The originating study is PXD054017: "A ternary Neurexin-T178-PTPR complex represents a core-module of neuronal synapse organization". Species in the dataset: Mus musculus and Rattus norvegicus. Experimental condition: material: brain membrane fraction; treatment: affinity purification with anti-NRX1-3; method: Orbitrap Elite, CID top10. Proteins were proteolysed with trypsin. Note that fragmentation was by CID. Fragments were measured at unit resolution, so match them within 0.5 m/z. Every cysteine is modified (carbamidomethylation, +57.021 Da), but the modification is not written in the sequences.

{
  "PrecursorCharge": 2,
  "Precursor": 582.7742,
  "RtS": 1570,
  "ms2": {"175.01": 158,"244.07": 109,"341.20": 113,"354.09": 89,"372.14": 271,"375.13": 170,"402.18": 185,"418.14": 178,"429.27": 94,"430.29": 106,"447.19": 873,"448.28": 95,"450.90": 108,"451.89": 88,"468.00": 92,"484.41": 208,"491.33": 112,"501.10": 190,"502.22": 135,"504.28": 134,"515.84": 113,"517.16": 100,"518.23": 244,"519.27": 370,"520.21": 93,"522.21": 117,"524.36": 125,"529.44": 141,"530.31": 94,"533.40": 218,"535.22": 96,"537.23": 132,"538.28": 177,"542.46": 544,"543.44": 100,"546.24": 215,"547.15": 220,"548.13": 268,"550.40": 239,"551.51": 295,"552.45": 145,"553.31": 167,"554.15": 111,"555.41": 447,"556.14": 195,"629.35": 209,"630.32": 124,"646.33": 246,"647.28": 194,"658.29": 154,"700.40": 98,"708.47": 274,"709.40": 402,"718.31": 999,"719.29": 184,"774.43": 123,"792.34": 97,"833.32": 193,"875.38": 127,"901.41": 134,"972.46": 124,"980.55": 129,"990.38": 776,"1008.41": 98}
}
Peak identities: y1 at 175.01; y4 at 418.14; b3 at 447.19; b3 isotope at 448.28; b4-NH3 at 501.10; b4 at 518.23; y5 at 519.27; y5 isotope at 520.21; b5 at 646.33; y6 at 647.28; y7 at 718.31; y7 isotope at 719.29; y8 at 833.32; b8 at 875.38; b9-H2O at 972.46; y9 at 980.55; b9 at 990.38
ID: (fo)-RFDAQTGADR
P(correct): 0.85
Modifications: formylation on the N-terminus; Formula: C47H73N17O18; Calculated mass: 1163.5319 Da; Precursor mass error: +1.6 ppm; Explained intensity: 39%; Bonds covered: 8 of 9; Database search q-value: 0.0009; From protein: 26S proteasome regulatory subunit 6B (Psmc4, P54775); Location: 274-283; Organism: Mus musculus